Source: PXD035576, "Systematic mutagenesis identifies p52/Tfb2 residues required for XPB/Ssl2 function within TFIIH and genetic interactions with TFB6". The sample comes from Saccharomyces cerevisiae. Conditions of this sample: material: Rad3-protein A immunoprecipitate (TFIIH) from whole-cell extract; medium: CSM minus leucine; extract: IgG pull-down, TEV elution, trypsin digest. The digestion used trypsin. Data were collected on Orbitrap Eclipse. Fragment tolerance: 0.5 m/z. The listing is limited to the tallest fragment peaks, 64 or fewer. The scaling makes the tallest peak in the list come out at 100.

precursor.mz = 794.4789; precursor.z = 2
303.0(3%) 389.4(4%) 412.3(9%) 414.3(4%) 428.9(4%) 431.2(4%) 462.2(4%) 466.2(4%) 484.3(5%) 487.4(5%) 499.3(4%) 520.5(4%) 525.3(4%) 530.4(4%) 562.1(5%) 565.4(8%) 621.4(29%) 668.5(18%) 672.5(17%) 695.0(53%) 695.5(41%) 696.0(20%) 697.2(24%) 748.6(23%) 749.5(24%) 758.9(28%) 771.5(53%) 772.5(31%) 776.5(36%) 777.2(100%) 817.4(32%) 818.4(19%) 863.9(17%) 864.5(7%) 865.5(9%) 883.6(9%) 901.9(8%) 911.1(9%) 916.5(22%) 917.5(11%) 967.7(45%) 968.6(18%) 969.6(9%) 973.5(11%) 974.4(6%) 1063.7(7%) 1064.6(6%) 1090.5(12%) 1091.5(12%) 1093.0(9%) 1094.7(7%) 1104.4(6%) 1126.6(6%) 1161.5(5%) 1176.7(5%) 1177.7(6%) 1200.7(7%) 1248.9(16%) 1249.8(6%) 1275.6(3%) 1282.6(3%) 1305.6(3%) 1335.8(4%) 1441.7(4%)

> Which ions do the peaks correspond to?
y6: 621.4
y8: 817.4
y9: 916.5
y10: 1063.7
y11: 1176.7
b4: 412.3
b5: 525.3
b6: 672.5
b7: 771.5
b9: 967.7
b12: 1248.9
b13: 1335.8
b13++: 668.5
b7 iso1: 772.5
y8 iso1: 818.4
y9 iso1: 917.5
b9 iso1: 968.6
y10 iso1: 1064.6
b12 iso1: 1249.8

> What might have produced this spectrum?
1) KALVLFVPVPALSAY, 98%

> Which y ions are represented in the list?
y6, y8, y9, y10 and y11.

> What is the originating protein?
Small ribosomal subunit protein eS7B (RPS7B, P48164), residues 56 to 70.

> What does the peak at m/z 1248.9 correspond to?
m/z 1248.9 = b12; the first 12 residues (KALVLFVPVPAL), charge 1+.

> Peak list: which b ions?
b4, b5, b6, b7, b9, b12 and b13.